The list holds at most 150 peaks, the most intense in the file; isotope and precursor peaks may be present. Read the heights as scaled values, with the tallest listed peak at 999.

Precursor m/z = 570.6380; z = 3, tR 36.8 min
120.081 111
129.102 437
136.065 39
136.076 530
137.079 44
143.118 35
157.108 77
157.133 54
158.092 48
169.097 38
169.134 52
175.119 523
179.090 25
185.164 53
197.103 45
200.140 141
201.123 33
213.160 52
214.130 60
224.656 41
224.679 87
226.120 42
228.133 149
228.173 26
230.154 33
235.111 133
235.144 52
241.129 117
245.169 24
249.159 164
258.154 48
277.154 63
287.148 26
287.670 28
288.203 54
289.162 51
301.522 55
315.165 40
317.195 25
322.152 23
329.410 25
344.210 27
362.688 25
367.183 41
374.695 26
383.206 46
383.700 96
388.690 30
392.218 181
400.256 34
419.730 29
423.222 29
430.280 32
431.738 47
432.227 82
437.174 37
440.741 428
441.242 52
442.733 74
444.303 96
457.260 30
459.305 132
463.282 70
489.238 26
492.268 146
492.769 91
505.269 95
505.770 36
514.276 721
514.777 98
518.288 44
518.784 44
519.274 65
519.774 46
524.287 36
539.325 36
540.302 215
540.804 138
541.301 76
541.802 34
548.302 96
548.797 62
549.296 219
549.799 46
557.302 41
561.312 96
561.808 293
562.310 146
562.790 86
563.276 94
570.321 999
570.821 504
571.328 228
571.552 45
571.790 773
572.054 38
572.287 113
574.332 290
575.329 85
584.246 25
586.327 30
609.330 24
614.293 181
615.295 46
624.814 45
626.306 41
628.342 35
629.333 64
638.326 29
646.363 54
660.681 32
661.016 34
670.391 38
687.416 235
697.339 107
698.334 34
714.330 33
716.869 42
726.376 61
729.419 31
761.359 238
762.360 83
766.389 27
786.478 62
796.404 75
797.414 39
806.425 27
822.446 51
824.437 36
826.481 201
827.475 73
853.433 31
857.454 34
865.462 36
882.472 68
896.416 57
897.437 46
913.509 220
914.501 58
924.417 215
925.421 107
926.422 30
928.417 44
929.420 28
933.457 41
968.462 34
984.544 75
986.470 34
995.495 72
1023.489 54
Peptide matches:
  AVRDGDFYVLN[Deamidated]GVKR: almost certain
Formula: C76H120N22O23 | Theoretical neutral mass: 1708.8897 Da | Share of listed intensity explained: 26% | Protein: Acyl-CoA dehydrogenase (OGH68_13950, A0ABY6I660) | Neutral mass: 1708.892 Da | Order not shown by the fragments: A1-D6, G12-K14
Annotation:
- 120.081: immonium F
- 136.076: immonium Y
- 137.079: immonium Y isotope
- 143.118: a2+
- 157.108: y1-H2O+
- 158.092: y1-NH3+
- 175.119: y1+
- 230.154: y4++
- 241.129: b5-H2O++
- 287.670: y5++
- 344.210: y6++
- 459.305: y4+
- 540.302: y9-NH3++
- 540.804: y9-NH3++ isotope
- 541.301: y9-NH3++ 2nd isotope
- 541.802: y9-NH3++ 3rd isotope
- 557.302: y5-NH3+
- 574.332: y5+
- 614.293: b6+
- 615.295: b6+ isotope
- 626.306: b11++
- 670.391: y6-NH3+
- 687.416: y6+
- 761.359: b7+
- 762.360: b7+ isotope
- 786.478: y7+
- 924.417: b8+
- 925.421: b8+ isotope
- 926.422: b8+ 2nd isotope
- 995.495: a9+
- 1023.489: b9+

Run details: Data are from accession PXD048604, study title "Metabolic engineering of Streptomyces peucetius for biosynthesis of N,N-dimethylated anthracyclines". Taxonomy: Streptomyces peucetius subsp. caesius. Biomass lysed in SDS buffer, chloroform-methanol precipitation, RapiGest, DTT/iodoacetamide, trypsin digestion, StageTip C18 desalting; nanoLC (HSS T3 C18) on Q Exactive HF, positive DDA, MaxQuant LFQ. Proteins were subjected to digestion with trypsin. How were the spectra acquired? On Q Exactive HF, using HCD.